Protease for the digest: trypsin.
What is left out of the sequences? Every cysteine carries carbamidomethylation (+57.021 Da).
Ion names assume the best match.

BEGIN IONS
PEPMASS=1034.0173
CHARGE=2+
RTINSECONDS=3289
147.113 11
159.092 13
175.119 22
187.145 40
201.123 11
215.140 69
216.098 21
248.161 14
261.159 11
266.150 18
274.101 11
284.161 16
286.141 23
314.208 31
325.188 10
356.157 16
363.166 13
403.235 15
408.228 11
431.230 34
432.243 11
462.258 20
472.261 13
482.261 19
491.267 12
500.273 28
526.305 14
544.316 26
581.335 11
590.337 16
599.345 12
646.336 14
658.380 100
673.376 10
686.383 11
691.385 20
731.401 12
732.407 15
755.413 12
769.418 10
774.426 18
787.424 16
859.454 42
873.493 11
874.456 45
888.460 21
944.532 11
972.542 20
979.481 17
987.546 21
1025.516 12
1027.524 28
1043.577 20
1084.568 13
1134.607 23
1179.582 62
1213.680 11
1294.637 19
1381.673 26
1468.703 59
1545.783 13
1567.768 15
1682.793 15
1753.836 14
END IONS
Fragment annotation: nothing assigned
Sequences that fit: no peptide assigned